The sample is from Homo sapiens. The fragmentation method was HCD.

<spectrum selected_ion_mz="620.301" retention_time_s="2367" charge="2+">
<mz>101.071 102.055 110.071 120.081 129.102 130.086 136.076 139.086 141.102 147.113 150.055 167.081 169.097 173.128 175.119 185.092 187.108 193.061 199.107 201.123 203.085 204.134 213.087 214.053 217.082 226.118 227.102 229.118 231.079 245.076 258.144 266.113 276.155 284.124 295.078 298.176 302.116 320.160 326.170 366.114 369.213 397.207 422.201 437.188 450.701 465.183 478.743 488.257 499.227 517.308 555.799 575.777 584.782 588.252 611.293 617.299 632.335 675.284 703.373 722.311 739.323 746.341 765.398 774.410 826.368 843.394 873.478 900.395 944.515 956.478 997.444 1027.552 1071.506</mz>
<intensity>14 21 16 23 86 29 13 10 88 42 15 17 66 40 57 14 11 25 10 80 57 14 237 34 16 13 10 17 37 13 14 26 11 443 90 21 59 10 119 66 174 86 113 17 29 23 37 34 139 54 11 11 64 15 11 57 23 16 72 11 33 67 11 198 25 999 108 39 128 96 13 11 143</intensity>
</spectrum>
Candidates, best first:
- APDLPEENQAR	99%
Formula: C51H82N16O20; Calculated monoisotopic mass: 1238.5891 Da; Bond coverage: 8 of 10; Source protein: Complement C5 (C5, P01031); Position in protein: 439-449; Organism: Homo sapiens; Order taken from the database: N8-A10
Ion assignments: imm(Q) = 101.071, imm(E) = 102.055, a2 = 141.102, b2 = 169.097, y1 = 175.119, int. PD-CO = 185.092, int. PE-CO = 199.107, int. DL-CO = 201.123, int. PD = 213.087, int. PE = 227.102, int. DL = 229.118, b3-H2O = 266.113, b3 = 284.124, int. PDL = 326.170, a4 = 369.213, b4 = 397.207, y7 2+ = 422.201, y8 2+ = 478.743, y4 = 488.257, y10-H2O 2+ = 575.777, y10 2+ = 584.782, parent-H2O 2+ = 611.293, y5 = 617.299, y6 = 746.341, y7-NH3 = 826.368, y7 = 843.394, y8 = 956.478, y9 = 1071.506